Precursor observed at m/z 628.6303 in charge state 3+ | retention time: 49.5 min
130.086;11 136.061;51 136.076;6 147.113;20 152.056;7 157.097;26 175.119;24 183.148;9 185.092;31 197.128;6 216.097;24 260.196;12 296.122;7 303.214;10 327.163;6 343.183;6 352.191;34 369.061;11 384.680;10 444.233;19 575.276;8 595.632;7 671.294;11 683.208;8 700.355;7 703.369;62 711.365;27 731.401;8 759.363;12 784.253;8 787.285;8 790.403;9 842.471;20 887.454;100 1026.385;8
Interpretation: TSSKESS(+79.97)PIPSPTSDRK
Est. probability: 0.30
Close rivals: TS(+79.97)SKESSPIPSPTSDRK (confidence 0.20); TSS(+79.97)KESSPIPSPTSDRK (confidence 0.15); T(+79.97)SSKESSPIPSPTSDRK (confidence 0.10)
Neutral mass: 1882.869 Da
Interpreted peaks for the leading candidate:
130.09	y1-NH3
147.11	y1
157.10	internal PS-CO
185.09	internal PS
303.21	y2
343.18	y6-H2O++
352.19	y6++
444.23	y8++
703.37	y6
787.29	b7
790.40	y7
887.45	y8

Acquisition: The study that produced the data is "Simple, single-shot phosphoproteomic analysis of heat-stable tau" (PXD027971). The study's record names Macaca mulatta and Rattus norvegicus. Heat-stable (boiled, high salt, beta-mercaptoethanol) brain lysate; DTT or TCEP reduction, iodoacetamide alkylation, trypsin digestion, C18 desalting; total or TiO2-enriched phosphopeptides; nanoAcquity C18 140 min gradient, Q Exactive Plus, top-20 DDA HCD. Conditions of this sample: material: dorsolateral prefrontal cortex; time: 19.5 years of age; age group: aged, low tau phosphorylation; extract: heat-stable fraction, TiO2 phosphopeptide enrichment. The protease used was trypsin.